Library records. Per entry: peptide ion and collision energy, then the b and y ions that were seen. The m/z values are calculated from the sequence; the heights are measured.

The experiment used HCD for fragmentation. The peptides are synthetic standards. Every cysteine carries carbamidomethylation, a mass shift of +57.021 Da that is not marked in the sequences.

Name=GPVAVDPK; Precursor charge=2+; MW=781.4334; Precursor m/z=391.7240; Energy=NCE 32
244.166,"1.000" "y2+"
155.081,"0.478" "b2+"
147.113,"0.233" "y1+"
529.298,"0.219" "y5+"
628.366,"0.155" "y6+"
254.150,"0.092" "b3+"
325.187,"0.060" "b4+"
//

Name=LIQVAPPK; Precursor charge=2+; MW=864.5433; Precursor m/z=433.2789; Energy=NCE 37
341.218,"1.000" "y3+"
244.166,"0.379" "y2+"
412.255,"0.177" "y4+"
147.113,"0.092" "y1+"
639.382,"0.065" "y6+"
227.175,"0.055" "b2+"
511.324,"0.042" "y5+"
355.234,"0.038" "b3+"
454.302,"0.007" "b4+"
//

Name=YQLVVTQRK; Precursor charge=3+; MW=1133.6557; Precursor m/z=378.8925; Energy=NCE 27
532.320,"1.000" "y4+"
631.389,"0.941" "y5+"
422.274,"0.750" "y7++"
316.198,"0.546" "y5++"
292.129,"0.483" "b2+"
365.732,"0.436" "y6++"
730.457,"0.268" "y6+"
431.272,"0.256" "y3+"
405.213,"0.191" "b3+"
486.303,"0.187" "y8++"
266.664,"0.162" "y4++"
504.282,"0.081" "b4+"
303.214,"0.066" "y2+"
147.113,"0.044" "y1+"
843.541,"0.019" "y7+"
216.140,"0.007" "y3++"
152.111,"0.002" "y2++"
//

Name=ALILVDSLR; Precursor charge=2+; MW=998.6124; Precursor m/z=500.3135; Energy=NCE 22
702.414,"1.000" "y6+"
589.330,"0.798" "y5+"
815.499,"0.567" "y7+"
408.253,"0.512" "y7++"
298.213,"0.500" "b3+"
185.128,"0.474" "b2+"
490.262,"0.331" "y4+"
411.297,"0.188" "b4+"
510.365,"0.082" "b5+"
375.235,"0.059" "y3+"
464.795,"0.033" "y8++"
351.711,"0.017" "y6++"
175.119,"0.016" "y1+"
288.203,"0.012" "y2+"
625.392,"0.006" "b6+"
712.424,"0.004" "b7+"
295.169,"0.003" "y5++"
//

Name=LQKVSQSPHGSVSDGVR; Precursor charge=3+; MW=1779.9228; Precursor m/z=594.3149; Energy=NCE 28
770.397,"1.000" "y15++"
706.350,"0.550" "y14++"
656.816,"0.409" "y13++"
242.150,"0.305" "b2+"
776.390,"0.124" "y8+"
331.209,"0.113" "y3+"
719.368,"0.090" "y7+"
469.313,"0.088" "b4+"
505.754,"0.062" "y10++"
1010.501,"0.060" "y10+"
457.228,"0.056" "y9++"
549.270,"0.056" "y11++"
725.868,"0.051" "b14++"
913.449,"0.048" "y9+"
503.277,"0.034" "b9++"
370.245,"0.033" "b3+"
613.300,"0.031" "y12++"
533.268,"0.025" "y5+"
175.119,"0.022" "y1+"
1097.533,"0.010" "y11+"
//